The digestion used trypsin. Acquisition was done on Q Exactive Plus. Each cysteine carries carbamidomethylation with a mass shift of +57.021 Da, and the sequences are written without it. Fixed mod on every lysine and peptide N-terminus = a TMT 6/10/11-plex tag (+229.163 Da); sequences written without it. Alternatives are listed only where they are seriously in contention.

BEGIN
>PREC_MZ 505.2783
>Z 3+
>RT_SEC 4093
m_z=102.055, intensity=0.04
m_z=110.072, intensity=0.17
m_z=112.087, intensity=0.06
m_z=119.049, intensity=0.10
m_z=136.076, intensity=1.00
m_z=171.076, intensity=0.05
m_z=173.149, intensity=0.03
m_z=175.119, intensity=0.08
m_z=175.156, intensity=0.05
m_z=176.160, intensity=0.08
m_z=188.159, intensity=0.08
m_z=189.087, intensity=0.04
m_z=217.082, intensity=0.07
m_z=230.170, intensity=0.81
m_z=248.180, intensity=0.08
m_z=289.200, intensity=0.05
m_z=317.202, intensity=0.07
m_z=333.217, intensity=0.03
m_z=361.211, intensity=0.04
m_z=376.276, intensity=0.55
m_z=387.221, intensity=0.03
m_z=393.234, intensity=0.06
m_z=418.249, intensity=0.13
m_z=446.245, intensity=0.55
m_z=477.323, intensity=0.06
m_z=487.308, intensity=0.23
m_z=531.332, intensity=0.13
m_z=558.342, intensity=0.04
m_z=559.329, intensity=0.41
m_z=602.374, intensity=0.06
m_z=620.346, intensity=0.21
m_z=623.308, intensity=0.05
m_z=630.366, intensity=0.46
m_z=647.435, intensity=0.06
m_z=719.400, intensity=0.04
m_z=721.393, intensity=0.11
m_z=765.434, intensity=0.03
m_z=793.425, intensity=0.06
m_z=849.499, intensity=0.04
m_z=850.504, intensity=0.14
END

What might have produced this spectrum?
SEIAYTDEK
Match confidence: confident, 99%

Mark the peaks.
376.276 y1; 620.346 y3; 721.393 y4; 317.202 b1; 446.245 b2; 559.329 b3; 630.366 b4; 793.425 b5; 487.308 y2-H2O; 418.249 a2; 531.332 a3; 602.374 a4; 765.434 a5; 189.087 internal TD-CO; 217.082 internal TD; 102.055 Imm-E; 136.076 Imm-Y; 230.170 cleaved tag

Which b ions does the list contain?
b1, b2, b3, b4 and b5.

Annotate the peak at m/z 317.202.
Peak m/z 317.202 -> b1: the first residue (S), charge 1+.

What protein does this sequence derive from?
Lipocalin/cytosolic fatty-acid binding domain-containing protein (A0A8C0NNL4), residues 285 to 293 (shared; other genes: 1).